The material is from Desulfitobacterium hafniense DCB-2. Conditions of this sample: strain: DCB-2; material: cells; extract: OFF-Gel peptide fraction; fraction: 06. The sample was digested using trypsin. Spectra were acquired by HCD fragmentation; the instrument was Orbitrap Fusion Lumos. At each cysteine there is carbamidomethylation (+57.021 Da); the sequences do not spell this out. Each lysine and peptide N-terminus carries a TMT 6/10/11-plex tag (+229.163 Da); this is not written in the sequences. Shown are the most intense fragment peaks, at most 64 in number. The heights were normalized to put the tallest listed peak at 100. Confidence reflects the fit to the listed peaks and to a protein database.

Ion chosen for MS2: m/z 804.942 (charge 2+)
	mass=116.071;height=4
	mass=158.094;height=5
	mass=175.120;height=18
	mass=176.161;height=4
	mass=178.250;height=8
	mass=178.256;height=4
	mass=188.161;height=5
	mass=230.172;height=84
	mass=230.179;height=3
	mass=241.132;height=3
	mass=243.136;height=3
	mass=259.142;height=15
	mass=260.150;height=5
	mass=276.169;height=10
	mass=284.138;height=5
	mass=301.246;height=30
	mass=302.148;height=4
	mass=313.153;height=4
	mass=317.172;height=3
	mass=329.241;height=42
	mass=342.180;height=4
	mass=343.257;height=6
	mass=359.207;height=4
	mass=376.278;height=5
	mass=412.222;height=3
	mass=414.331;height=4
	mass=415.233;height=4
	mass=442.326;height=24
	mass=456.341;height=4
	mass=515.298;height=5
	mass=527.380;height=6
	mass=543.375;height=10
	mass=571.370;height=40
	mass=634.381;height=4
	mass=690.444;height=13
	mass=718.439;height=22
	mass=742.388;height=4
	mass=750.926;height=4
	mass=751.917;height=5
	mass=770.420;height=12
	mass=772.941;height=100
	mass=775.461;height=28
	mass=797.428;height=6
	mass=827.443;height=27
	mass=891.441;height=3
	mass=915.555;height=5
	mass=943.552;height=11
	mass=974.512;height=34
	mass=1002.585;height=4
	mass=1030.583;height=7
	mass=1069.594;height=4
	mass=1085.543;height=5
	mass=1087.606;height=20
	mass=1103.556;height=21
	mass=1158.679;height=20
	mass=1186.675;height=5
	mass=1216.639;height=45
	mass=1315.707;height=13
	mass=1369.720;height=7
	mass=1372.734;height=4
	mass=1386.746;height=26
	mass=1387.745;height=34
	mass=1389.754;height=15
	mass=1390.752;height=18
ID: VLEFGPASGVM[+15.9949]TR
ID confidence: high
Mods: oxidation on M11
Explained intensity: 77%
Neutral mass: 1607.869 Da
Fragment ions: y1 +R = 175.120 | y2 +T = 276.169 | y9 = 891.441 | b1 +V = 329.241 | b2 +L = 442.326 | b3 +E = 571.370 | b4 +F = 718.439 | b5 +G = 775.461 | b7 +PA = 943.552 | b8 +S = 1030.583 | b9 +G = 1087.606 | b10 +V = 1186.675 | y1-NH3 = 158.094 | y2-NH3 = 259.142 | y3-CH4SO = 359.207 | y5-CH4SO = 515.298 | y8-CH4SO = 770.420 | y9-CH4SO = 827.443 | y10-CH4SO = 974.512 | y11-CH4SO = 1103.556 | y12-CH4SO = 1216.639 | b9-H2O = 1069.594 | b11-H2O = 1315.707 | a1 = 301.246 | a2 = 414.331 | a3 = 543.375 | a4 = 690.444 | a7 = 915.555 | a8 = 1002.585 | a10 = 1158.679 | precursor-CH4SO++ = 772.941 | internal-GPAS = 313.153 | internal-PASGV = 412.222 | tag ion = 230.172